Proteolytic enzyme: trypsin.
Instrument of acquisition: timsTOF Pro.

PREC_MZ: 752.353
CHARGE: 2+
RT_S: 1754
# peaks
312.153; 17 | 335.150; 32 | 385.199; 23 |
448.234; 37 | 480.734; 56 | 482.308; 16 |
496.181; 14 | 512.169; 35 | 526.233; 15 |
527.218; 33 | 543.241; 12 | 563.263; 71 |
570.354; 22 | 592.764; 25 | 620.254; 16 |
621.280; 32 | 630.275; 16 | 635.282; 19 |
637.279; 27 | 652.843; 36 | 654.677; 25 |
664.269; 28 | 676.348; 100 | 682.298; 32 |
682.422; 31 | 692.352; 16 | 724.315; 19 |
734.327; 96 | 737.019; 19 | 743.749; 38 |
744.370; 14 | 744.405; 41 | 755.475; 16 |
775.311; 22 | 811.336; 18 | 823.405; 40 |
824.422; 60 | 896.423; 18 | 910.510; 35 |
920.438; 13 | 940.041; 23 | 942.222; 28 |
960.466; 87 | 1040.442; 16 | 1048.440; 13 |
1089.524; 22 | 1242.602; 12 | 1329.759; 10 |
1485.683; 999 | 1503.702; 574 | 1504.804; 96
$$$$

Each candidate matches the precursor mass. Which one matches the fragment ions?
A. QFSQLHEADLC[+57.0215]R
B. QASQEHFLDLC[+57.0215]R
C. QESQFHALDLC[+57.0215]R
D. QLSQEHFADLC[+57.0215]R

B fits best. Compare the matched b and y ions: 3 for A, 8 for B, 4 for C and 3 for D.

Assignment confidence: near certain
Peak assignments:
335.15: y2
448.23: y3
480.73: y7²⁺
526.23: b5-H2O
527.22: b5-NH3
563.26: y4
664.27: b6-NH3
676.35: y5
811.34: b7-NH3
823.41: y6
960.47: y7
1089.52: y8
1503.70: p